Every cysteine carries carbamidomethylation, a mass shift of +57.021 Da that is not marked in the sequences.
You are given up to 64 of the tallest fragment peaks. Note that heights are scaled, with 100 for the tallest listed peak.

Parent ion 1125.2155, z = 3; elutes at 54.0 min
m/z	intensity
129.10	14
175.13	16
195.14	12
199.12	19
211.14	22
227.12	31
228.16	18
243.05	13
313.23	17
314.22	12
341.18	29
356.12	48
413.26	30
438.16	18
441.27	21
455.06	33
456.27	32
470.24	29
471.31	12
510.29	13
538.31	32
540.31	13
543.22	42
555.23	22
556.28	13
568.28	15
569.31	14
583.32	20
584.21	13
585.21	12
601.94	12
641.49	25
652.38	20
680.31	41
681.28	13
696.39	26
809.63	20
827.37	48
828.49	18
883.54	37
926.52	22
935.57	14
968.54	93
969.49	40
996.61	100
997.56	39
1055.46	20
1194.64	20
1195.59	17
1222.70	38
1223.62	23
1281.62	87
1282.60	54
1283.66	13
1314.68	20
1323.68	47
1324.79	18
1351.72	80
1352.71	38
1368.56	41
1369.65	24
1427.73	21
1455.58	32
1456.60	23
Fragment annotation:
175.13 y1
211.14 b2-NH3
438.16 y4-H2O
456.27 y4
543.22 y5
641.49 y11++
652.38 b6
680.31 y6
681.28 y6 isotope
827.37 y7
828.49 y7 isotope
883.54 b9
926.52 y8
968.54 a10
996.61 b10
997.56 b10 isotope
1055.46 y9
1194.64 a12
1222.70 b12
1223.62 b12 isotope
1281.62 y11
1282.60 y11 isotope
1323.68 a13
1351.72 b13
1352.71 b13 isotope
1368.56 y12
1369.65 y12 isotope
1455.58 y13
1456.60 y13 isotope
Match: ARPTILSSGLPEEPDQNLSSPEEVFHSGHSR - high
Modified residues: none
Calculated monoisotopic mass: 3372.6335 Da
Intensity explained: 61%
Species: Homo sapiens
Neutral mass: 3372.625 Da
Order taken from the database: A1-L6, S7-G9, P11-E12, P14-L18, P21-E22, G28-S30

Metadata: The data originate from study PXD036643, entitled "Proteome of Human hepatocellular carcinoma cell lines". The origin of the sample is Homo sapiens. Experimental condition: run type: fraction series; strain: HCCLM3; material: cultured cells; health: hepatocellular carcinoma; medium: DMEM with 10% fetal bovine serum; extract: whole-cell lysate tryptic peptides, high-pH reversed-phase fractionated; fraction: 4. Protease for the digest: trypsin. MS instrument: Q Exactive HF | fragmentation: HCD. Expect fragment mass errors of up to 0.5 m/z.